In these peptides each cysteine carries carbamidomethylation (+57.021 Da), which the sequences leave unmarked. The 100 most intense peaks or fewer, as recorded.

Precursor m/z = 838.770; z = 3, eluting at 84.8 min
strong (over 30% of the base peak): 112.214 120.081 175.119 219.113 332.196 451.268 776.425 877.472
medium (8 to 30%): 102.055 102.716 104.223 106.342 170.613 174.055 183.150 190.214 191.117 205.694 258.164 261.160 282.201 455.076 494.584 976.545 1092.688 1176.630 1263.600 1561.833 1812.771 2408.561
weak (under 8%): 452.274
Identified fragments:
175.119	y_1
451.268	y_3
776.425	y_6
877.472	y_7
976.545	y_8
1176.630	y_10
219.113	b_2
332.196	b_3
191.117	a_2
261.160	internal-FL
102.055	E immonium
120.081	F immonium
452.274	y_3 iso1
Shortlist:
1) AFLFLANGFEEVEAVTPIDYLR	fairly high
Modified residues: none
Theoretical neutral mass: 2513.2842 Da
Explained intensity: 68%
Backbone bonds with an ion: 8 of 21
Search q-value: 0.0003

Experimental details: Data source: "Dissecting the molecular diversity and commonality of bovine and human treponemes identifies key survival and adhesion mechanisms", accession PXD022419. Recorded for this sample: organism: Treponema pedis; material: cell pellet. Protease: trypsin. MS used: Q Exactive.